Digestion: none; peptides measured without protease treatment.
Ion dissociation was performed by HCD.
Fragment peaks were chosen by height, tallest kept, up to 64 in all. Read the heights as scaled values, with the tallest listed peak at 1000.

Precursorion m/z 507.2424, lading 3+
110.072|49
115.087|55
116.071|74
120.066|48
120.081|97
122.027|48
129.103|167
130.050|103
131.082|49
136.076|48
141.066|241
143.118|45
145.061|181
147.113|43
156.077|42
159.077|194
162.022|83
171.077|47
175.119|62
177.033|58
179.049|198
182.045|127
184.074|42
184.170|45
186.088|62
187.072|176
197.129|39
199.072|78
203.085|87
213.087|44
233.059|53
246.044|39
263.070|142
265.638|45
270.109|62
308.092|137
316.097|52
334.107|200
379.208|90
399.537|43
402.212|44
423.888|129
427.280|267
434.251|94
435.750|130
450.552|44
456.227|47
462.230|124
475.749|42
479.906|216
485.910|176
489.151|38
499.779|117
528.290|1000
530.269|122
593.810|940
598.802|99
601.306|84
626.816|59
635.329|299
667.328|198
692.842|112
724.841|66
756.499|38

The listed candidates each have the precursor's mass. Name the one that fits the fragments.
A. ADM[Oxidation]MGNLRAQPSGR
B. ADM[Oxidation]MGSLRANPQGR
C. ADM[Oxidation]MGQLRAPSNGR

C fits best. Matched ions (b and y): 8 for A, 8 for B and 13 for C.

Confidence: 0.99
Peak assignments: 528.290 -> y10(2+), 593.810 -> y11(2+), 635.329 -> y12-CH4SO(2+), 334.107 -> b3, 667.328 -> y12(2+), 159.077 -> a2, 187.072 -> b2, 485.910 -> p-CH4SO(3+), 263.070 -> internal DM[Oxidation], 435.750 -> y8(2+), 530.269 -> y5, 499.779 -> y9(2+), 692.842 -> y13-CH4SO(2+), 379.208 -> y7(2+), 601.306 -> y6, 724.841 -> y13(2+), 270.109 -> b3-CH4SO, 175.119 -> y1, 186.088 -> internal GQ, 316.097 -> b3-H2O, 265.638 -> y5(2+)